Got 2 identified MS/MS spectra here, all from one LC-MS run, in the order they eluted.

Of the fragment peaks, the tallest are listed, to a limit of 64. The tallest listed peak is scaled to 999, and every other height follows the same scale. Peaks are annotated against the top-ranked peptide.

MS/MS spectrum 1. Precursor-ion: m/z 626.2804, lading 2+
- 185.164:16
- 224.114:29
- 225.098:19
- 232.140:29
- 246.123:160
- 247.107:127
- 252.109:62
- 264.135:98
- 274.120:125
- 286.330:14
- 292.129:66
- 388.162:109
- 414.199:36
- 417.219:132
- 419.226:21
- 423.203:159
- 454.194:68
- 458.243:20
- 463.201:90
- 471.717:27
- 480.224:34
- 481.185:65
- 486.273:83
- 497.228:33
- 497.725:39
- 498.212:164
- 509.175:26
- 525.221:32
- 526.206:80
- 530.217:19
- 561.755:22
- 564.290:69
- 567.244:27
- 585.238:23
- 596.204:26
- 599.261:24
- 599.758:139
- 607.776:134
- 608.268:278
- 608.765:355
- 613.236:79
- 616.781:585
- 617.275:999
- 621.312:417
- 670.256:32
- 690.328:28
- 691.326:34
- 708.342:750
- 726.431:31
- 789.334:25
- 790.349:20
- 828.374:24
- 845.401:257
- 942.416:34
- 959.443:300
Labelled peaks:
- 232.140: y2 +GR
- 417.219: y4 +GQ
- 564.290: y5 +F
- 621.312: y6 +G
- 708.342: y7 +S
- 845.401: y8 +H
- 423.203: y8++
- 959.443: y9 +N
- 480.224: y9++
- 561.755: y10++ +Y
- 292.129: b2 +QY
- 690.328: y7-H2O
- 828.374: y8-NH3
- 414.199: y8-H2O++
- 942.416: y9-NH3
- 471.717: y9-NH3++
- 274.120: b2-H2O
- 388.162: b3-H2O
- 525.221: b4-H2O
- 526.206: b4-NH3
- 613.236: b5-NH3
- 670.256: b6-NH3
- 530.217: b10-NH3++
- 264.135: a2
- 616.781: precursor-H2O++
- 617.275: precursor-NH3++
- 224.114: NH-CO internal
- 225.098: HS internal
- 252.109: NH internal
- 691.326: y7-H2O iso1
Call: QYNHSGFGQGR picked at isotope +1
Confidence: 0.85
Runners-up: another sequence or form [0.15]
Chemical formula: C53H75N19O17
Intensity explained: 70%

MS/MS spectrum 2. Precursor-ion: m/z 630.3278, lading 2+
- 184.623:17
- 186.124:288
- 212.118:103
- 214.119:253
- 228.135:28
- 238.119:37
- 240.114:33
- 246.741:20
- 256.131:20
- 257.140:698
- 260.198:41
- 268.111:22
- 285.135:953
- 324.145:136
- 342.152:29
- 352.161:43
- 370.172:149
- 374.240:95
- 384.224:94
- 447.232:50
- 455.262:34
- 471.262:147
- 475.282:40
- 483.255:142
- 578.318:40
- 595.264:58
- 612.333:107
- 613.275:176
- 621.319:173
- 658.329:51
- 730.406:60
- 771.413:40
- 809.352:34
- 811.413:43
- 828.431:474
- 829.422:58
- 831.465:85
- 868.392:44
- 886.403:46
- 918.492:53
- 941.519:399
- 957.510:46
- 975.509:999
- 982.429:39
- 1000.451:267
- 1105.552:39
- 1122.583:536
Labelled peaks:
- 260.198: y2 +IK
- 374.240: y3 +N
- 475.282: y4 +T
- 730.406: y7 +TPG
- 831.465: y8 +T
- 918.492: y9 +S
- 975.509: y10 +G
- 1122.583: y11 +F
- 285.135: b2 +HF
- 342.152: b3 +G
- 886.403: b9
- 1000.451: b10 +N
- 612.333: y6-NH3
- 957.510: y10-H2O
- 1105.552: y11-NH3
- 324.145: b3-H2O
- 613.275: b6-H2O
- 868.392: b9-H2O
- 982.429: b10-H2O
- 257.140: a2
- 621.319: precursor-H2O++
- 228.135: NI internal
- 238.119: TPG-H2O internal
- 256.131: TPG internal
- 370.172: PGTN internal
- 483.255: PGTNI internal
Call: HFGSTTPGTNIK
Confidence: 0.99
Runners-up: none in contention
Chemical formula: C55H86N16O18
Intensity explained: 69%

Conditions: Sample from Homo sapiens. Recorded for this sample: run type: fraction series; material: cell lysate tryptic digest; method: 2D SCX-RP UHPLC-MS/MS, short gradients; fraction: SCX 100 mM salt step. Fragmentation by HCD.